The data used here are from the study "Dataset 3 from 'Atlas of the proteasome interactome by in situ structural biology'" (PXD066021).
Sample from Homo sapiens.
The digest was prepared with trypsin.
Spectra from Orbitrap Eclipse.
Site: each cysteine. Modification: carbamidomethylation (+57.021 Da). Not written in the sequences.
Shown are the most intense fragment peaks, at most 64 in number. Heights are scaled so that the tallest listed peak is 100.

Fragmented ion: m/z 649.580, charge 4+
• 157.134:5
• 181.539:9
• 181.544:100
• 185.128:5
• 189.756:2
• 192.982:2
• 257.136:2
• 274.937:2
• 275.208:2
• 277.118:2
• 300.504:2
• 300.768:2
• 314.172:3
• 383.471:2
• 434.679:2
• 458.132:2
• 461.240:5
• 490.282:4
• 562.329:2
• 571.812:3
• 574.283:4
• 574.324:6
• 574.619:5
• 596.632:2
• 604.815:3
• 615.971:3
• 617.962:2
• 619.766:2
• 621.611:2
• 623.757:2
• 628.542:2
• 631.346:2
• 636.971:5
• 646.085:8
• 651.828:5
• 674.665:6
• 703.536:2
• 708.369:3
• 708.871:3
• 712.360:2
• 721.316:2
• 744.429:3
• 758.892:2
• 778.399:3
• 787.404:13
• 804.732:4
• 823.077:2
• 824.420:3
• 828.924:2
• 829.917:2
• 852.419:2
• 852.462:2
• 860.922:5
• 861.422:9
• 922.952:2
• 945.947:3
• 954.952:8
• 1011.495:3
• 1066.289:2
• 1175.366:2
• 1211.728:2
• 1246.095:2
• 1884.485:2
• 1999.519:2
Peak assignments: {"y2": 275.21, "y10++": 571.81, "y11++": 651.83, "y12++": 708.37, "y13++": 758.89, "y14++": 787.40, "y15++": 860.92, "y15+++": 574.28, "y16+++": 617.96, "y17++": 954.95, "y17+++": 636.97, "y18++": 1011.50, "y18+++": 674.67, "y19+++": 712.36, "b2": 185.13, "b3": 314.17, "b4": 461.24, "b5": 574.32, "b7": 744.43, "y14-H2O++": 778.40, "y15-CH4SO++": 828.92, "y17-CH4SO++": 922.95, "y17-H2O++": 945.95, "a2": 157.13, "y15+++ M+1": 574.62, "y12++ M+1": 708.87, "y15++ M+1": 861.42}
Candidate peptides: {"LAEFIIGMM[+15.9949]GTLCAPARDEEVKK": "95%"}
Mods: oxidation on M9 | Elemental formula: C112H187N29O35S3 | Calculated monoisotopic mass: 2594.2907 Da | Explained intensity: 39% | Species: Homo sapiens | Measured neutral mass: 2594.291 Da | Order taken from the database: L1-A2, A14-V21